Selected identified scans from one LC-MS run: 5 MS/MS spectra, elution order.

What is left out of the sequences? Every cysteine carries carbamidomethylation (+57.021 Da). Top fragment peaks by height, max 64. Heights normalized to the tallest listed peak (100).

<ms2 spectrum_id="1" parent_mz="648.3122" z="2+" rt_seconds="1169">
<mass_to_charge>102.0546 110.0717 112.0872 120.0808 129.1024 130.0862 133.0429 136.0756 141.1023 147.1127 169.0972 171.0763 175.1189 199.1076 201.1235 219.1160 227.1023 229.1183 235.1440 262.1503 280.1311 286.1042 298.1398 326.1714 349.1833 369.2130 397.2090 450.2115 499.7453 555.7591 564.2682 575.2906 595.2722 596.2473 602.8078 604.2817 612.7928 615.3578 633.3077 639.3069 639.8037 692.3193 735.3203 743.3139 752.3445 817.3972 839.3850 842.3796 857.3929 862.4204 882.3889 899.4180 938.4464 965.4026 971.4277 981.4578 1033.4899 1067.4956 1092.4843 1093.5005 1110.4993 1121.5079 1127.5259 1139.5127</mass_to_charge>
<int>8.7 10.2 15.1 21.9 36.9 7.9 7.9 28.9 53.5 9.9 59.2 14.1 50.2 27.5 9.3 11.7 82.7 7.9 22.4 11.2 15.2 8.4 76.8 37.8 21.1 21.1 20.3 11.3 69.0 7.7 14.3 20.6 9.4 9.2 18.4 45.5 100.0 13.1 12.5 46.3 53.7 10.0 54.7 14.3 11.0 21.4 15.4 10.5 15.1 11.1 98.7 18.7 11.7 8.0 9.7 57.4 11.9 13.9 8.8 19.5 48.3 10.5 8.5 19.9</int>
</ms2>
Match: APEVFCSRSSR
Reliability: confident
Formula: C53H86N18O18S
Intensity explained: 75%
Bonds covered: 8 of 10
Measured neutral mass: 1294.610 Da
Labelled peaks: 612.7928 (y10++), 882.3889 (y7-NH3+), 227.1023 (internal PE), 298.1398 (b3+), 499.7453 (y8++), 169.0972 (b2+), 981.4578 (y8-NH3+), 735.3203 (y6-NH3+), 639.8037 (prec-NH3++), 141.1023 (a2+), 175.1189 (y1+), 1110.4993 (y9-NH3+), 639.3069 (prec-H2O++), 604.2817 (y10-NH3++), 326.1714 (internal PEV), 199.1076 (internal PE-CO), 120.0808 (immonium F), 349.1833 (y3+), 369.2130 (a4+), 575.2906 (y5-NH3+), 397.2090 (b4+), 899.4180 (y7+), 280.1311 (b3-H2O+), 112.0872 (immonium R-NH3), 564.2682 (y9++), 450.2115 (y7++), 262.1503 (y2+), 752.3445 (y6+), 1121.5079 (b10+), 201.1235 (internal EV-CO), 102.0546 (immonium E), 1127.5259 (y9+), 133.0429 (immonium C(cam)), 229.1183 (internal EV), 555.7591 (y9-NH3++)

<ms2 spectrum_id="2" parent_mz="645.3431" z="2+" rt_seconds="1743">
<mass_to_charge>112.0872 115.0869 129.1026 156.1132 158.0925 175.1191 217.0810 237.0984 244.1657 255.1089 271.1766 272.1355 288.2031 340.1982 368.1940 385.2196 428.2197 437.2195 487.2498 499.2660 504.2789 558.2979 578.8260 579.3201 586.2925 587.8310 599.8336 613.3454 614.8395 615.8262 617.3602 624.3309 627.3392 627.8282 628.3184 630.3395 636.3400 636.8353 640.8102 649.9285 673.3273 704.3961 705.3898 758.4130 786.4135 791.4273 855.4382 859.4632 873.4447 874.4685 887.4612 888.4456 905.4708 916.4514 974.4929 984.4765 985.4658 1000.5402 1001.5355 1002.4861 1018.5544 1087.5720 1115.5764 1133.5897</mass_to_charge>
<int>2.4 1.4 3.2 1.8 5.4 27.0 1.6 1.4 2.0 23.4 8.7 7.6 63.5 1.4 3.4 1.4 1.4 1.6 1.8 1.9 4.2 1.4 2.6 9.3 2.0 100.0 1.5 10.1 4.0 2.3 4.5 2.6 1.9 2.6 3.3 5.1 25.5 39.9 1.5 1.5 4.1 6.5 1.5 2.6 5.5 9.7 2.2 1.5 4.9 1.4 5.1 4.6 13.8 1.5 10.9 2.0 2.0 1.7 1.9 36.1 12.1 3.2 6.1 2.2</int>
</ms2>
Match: DRINSSLSELR
Reliability: confident
Formula: C52H92N18O20
Intensity explained: 89%
Bonds covered: 10 of 10
Measured neutral mass: 1288.672 Da
Labelled peaks: 587.8310 (y10++), 288.2031 (y2+), 636.8353 (prec-NH3++), 1002.4861 (b9+), 175.1191 (y1+), 636.3400 (prec-H2O++), 255.1089 (b2-NH3+), 905.4708 (y8+), 1018.5544 (y9+), 974.4929 (a9+), 791.4273 (y7+), 579.3201 (y10-NH3++), 271.1766 (y2-NH3+), 272.1355 (b2+), 704.3961 (y6+), 1115.5764 (b10+), 786.4135 (b7+), 158.0925 (y1-NH3+), 887.4612 (y8-H2O+), 873.4447 (b8+), 888.4456 (y8-NH3+), 617.3602 (y5+), 504.2789 (y4+), 673.3273 (b6+), 368.1940 (b3-NH3+), 1087.5720 (a10+), 578.8260 (y10-H2O++), 758.4130 (a7+), 112.0872 (immonium R-NH3), 855.4382 (b8-H2O+), 985.4658 (b9-NH3+), 586.2925 (b5+), 984.4765 (b9-H2O+), 1001.5355 (y9-NH3+), 499.2660 (b4+), 487.2498 (y4-NH3+), 1000.5402 (y9-H2O+), 217.0810 (internal SE), 558.2979 (a5+), 385.2196 (b3+), 428.2197 (b8-H2O++)

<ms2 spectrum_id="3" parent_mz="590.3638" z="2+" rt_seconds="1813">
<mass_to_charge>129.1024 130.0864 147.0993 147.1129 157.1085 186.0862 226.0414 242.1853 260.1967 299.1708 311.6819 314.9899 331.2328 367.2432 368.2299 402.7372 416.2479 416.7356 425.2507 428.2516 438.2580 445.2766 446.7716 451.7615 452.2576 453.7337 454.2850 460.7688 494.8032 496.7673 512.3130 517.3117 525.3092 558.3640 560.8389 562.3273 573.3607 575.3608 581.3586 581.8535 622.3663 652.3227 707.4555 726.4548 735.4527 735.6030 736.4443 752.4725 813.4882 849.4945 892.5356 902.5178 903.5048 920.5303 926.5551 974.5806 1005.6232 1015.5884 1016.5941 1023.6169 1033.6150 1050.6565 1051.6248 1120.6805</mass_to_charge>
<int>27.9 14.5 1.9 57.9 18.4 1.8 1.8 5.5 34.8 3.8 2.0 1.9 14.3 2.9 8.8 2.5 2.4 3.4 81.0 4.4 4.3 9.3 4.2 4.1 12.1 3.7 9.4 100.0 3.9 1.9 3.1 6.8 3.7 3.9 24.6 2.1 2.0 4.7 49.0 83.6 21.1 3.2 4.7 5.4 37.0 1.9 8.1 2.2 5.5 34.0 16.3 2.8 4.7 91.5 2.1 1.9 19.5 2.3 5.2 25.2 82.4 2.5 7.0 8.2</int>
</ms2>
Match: RPLSPALNALK
Reliability: confident
Formula: C53H94N16O14
Intensity explained: 87%
Bonds covered: 8 of 10
Measured neutral mass: 1178.713 Da
Labelled peaks: 460.7688 (b9++), 920.5303 (b9+), 581.8535 (prec-NH3++), 1033.6150 (b10+), 425.2507 (b8++), 147.1129 (y1+), 581.3586 (prec-H2O++), 735.4527 (b7+), 260.1967 (y2+), 849.4945 (b8+), 129.1024 (y1-H2O+), 1023.6169 (y10+), 622.3663 (b6+), 1005.6232 (a10+), 892.5356 (a9+), 130.0864 (y1-NH3+), 331.2328 (y3+), 452.2576 (b9-NH3++), 445.2766 (y4+), 368.2299 (b7++), 517.3117 (b10++), 242.1853 (y2-H2O+), 813.4882 (y8+), 726.4548 (y7+), 1016.5941 (b10-NH3+), 903.5048 (b9-NH3+), 707.4555 (a7+), 428.2516 (y4-NH3+), 451.7615 (b9-H2O++), 558.3640 (y5+), 299.1708 (internal ALN), 416.7356 (b8-NH3++), 512.3130 (y10++), 367.2432 (b3+), 902.5178 (b9-H2O+), 416.2479 (b8-H2O++), 186.0862 (internal NA)

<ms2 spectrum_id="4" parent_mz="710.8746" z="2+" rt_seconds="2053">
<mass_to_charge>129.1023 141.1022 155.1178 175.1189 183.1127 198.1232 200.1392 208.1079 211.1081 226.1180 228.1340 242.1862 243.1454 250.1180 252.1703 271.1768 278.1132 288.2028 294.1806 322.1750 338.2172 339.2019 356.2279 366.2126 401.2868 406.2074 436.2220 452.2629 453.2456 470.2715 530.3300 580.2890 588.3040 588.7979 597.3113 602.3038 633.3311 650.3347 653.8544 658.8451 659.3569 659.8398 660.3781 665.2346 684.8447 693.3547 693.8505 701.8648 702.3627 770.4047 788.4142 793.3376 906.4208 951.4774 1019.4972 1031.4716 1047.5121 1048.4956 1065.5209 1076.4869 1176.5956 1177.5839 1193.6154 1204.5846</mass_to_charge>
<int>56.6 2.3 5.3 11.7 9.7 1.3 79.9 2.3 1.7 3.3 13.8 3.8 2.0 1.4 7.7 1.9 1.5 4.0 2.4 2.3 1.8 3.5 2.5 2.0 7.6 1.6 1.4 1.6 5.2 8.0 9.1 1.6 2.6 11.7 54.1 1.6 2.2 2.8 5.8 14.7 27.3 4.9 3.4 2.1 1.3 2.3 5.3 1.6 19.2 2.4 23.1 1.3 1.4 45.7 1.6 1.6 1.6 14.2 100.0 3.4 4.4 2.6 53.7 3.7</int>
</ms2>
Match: NIKNYEEEILR
Reliability: confident
Formula: C62H101N17O21
Intensity explained: 74%
Bonds covered: 9 of 10
Measured neutral mass: 1419.735 Da
Labelled peaks: 1065.5209 (y8+), 200.1392 (a2+), 597.3113 (y9++), 1193.6154 (y9+), 951.4774 (y7+), 788.4142 (y6+), 702.3627 (prec-NH3++), 1048.4956 (y8-NH3+), 228.1340 (b2+), 175.1189 (y1+), 588.7979 (y9-NH3++), 530.3300 (y4+), 470.2715 (b4+), 401.2868 (y3+), 653.8544 (y10++), 453.2456 (b4-NH3+), 1176.5956 (y9-NH3+), 288.2028 (y2+), 242.1862 (internal IK), 339.2019 (b3-NH3+), 588.3040 (y9-H2O++), 356.2279 (b3+), 770.4047 (y6-H2O+), 633.3311 (b5+), 243.1454 (internal KN), 271.1768 (y2-NH3+), 338.2172 (b3-H2O+), 211.1081 (b2-NH3+), 452.2629 (b4-H2O+), 406.2074 (internal KNY), 701.8648 (prec-H2O++), 1047.5121 (y8-H2O+), 278.1132 (internal NY), 250.1180 (internal NY-CO)

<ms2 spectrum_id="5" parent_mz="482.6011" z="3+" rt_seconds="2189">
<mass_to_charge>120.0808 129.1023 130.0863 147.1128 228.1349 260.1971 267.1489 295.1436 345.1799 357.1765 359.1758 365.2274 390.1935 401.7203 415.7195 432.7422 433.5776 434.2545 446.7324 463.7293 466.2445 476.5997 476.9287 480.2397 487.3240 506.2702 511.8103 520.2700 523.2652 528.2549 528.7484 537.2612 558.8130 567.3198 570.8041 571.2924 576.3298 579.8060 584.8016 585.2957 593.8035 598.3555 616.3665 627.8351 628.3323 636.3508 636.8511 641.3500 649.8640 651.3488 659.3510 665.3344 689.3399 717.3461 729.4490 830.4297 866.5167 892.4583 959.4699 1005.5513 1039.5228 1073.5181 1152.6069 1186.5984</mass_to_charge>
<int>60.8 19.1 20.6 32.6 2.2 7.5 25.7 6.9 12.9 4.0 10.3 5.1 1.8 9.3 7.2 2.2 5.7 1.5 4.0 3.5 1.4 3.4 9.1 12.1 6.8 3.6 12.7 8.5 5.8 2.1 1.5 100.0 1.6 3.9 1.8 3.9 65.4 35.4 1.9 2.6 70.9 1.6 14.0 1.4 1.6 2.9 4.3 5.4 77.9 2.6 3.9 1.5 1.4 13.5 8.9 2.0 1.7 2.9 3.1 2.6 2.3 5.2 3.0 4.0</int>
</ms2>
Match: FFERHLENLLK
Reliability: confident
Formula: C68H104N18O17
Intensity explained: 83%
Bonds covered: 10 of 10
Measured neutral mass: 1444.781 Da
Labelled peaks: 537.2612 (b8++), 649.8640 (y10++), 593.8035 (b9++), 576.3298 (y9++), 120.0808 (immonium F), 147.1128 (y1+), 267.1489 (a2+), 130.0863 (y1-NH3+), 129.1023 (y1-H2O+), 616.3665 (y5+), 717.3461 (b5+), 511.8103 (y8++), 480.2397 (b7++), 359.1758 (b5++), 476.9287 (prec-NH3+++), 729.4490 (y6+), 260.1971 (y2+), 415.7195 (b6++), 295.1436 (b2+), 487.3240 (y4+), 433.5776 (y10+++), 1073.5181 (b8+), 365.2274 (y6++), 357.1765 (internal LEN), 1186.5984 (b9+), 567.3198 (y9-H2O++), 476.5997 (prec-H2O+++), 959.4699 (b7+), 585.2957 (b9-NH3++), 228.1349 (internal NL), 528.2549 (b8-H2O++), 830.4297 (b6+), 584.8016 (b9-H2O++), 866.5167 (y7+), 598.3555 (y5-H2O+), 528.7484 (b8-NH3++)

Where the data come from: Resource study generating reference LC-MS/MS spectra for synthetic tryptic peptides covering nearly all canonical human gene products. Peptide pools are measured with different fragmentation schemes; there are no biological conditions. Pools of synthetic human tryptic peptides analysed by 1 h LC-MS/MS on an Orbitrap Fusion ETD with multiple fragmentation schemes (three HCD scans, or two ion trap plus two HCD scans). The sample: run type: standard. Fragmentation was carried out by HCD. Source: synthetic peptides.